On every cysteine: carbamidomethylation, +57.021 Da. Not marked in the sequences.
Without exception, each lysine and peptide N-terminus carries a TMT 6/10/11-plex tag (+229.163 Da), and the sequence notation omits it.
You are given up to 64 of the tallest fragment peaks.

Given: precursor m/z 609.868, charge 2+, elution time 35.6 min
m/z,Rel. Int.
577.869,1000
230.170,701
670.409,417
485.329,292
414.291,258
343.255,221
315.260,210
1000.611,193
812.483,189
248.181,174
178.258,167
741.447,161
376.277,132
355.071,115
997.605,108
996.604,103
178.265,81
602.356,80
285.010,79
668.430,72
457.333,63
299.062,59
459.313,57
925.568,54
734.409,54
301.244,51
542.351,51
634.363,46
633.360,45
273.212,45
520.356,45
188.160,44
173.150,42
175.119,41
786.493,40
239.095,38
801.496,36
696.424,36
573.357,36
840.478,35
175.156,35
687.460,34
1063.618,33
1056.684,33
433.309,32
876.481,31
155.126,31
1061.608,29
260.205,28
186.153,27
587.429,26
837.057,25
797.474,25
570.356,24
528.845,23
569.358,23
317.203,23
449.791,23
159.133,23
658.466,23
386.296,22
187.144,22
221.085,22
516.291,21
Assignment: IAAPNM[Oxidation]K [99%]
Modified residues: oxidation on M6
Elemental formula: C48[13C]8H97N11[15N]2O14S
Monoisotopic mass: 1217.7208 Da
Explained intensity: 63%
Bond coverage: 5 of 6
Peak labels:
cleaved tag	230.170
a1	315.260
b1	343.255
y1	376.277
a2	386.296
b2	414.291
a3	457.333
y2-CH4SO	459.313
b3	485.329
y3-CH4SO	573.357
prec-CH4SO^2+	577.869
a5	668.430
y4-CH4SO	670.409
b5	696.424
y4	734.409
y5-CH4SO	741.447
y6-CH4SO	812.483
y6	876.481

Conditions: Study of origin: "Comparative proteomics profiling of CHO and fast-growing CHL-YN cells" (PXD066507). Organism(s): Cricetulus griseus. Sample conditions: tmt channels: CHO-K1-IgG cells, CHL-YN-IgG cells, lung tissue (triplicates); fraction: 24. enzyme=trypsin. Spectra were acquired by HCD fragmentation; the instrument was Orbitrap Fusion Lumos.